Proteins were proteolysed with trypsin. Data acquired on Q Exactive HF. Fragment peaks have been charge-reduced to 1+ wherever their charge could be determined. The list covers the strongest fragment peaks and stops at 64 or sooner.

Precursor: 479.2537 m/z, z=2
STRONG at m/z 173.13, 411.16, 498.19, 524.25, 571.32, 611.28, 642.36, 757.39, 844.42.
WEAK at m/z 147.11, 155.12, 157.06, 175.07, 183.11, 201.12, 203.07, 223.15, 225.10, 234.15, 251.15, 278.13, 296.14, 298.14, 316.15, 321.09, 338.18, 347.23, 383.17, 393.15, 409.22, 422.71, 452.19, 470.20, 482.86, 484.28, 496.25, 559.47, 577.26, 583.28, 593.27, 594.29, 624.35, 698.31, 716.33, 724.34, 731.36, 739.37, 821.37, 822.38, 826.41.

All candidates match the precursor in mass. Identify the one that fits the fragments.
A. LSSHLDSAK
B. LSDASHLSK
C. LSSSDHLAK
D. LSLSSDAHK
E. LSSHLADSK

B = LSDASHLSK.

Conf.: 99%
Fragment annotation:
y1	147.11
a2	173.13
internal-SD-CO	175.07
b2-H2O	183.11
b2	201.12
internal-SD	203.07
internal-HL-CO	223.15
internal-SH	225.10
y2	234.15
internal-HL	251.15
internal-ASH	296.14
b3-H2O	298.14
b3	316.15
internal-SHL	338.18
y3	347.23
internal-ASHL	409.22
internal-DASH	411.16
y8++	422.71
y4	484.28
y5	571.32
a6	583.28
b6-H2O	593.27
b6	611.28
y6-H2O	624.35
y6	642.36
y7-H2O	739.37
y7	757.39
y8-H2O	826.41
y8	844.42